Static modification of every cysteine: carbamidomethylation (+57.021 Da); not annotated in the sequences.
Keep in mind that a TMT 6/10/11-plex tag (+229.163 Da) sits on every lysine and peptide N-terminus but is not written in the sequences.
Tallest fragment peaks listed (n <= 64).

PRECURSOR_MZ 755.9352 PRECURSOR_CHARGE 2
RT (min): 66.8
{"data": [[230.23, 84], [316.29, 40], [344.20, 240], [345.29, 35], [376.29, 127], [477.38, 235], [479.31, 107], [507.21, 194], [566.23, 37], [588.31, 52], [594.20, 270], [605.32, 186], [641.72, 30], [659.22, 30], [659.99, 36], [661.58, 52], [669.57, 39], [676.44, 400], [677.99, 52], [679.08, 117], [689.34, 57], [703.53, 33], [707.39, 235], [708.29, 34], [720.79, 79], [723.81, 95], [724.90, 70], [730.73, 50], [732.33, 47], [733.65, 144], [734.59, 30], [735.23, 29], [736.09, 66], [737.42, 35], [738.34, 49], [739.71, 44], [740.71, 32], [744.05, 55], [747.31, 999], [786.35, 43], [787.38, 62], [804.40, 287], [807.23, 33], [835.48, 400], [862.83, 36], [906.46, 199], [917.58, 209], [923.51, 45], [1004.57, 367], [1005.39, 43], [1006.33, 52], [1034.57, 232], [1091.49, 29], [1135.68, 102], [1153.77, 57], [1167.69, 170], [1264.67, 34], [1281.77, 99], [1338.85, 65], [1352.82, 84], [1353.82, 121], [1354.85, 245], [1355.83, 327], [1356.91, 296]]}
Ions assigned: 376.29 (y1 +K), 477.38 (y2 +T), 605.32 (y3 +Q), 676.44 (y4 +A), 804.40 (y5 +Q), 917.58 (y6 +L), 1004.57 (y7 +S), 1167.69 (y8 +Y), 344.20 (b1 +N), 507.21 (b2 +Y), 594.20 (b3 +S), 707.39 (b4 +L), 835.48 (b5 +Q), 906.46 (b6 +A), 1034.57 (b7 +Q), 1135.68 (b8 +T), 588.31 (y3-NH3), 787.38 (y5-NH3), 689.34 (b4-H2O), 316.29 (a1), 479.31 (a2), 566.23 (a3), 747.31 (precursor-H2O++), 708.29 (b4 13C), 1005.39 (y7 13C)
ID: NYSLQAQTK
P(correct): 99%
Close rivals: -
Elemental formula: C61[13C]8H113N15[15N]2O20
Monoisotopic mass: 1509.8557 Da
Mass error: +0.1 ppm
Intensity explained: 65%
Cleavages seen: 8 of 8
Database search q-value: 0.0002
Neutral mass: 1509.856 Da
Residues the ladder does not order: none

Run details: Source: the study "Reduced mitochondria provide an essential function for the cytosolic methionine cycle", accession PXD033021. The sample was prepared from Paratrimastix pyriformis. The peptides come from proteins digested with trypsin. The instrument was Orbitrap Fusion, and the fragmentation method was CID. Fragment masses are of low resolution, good to about 0.5 m/z.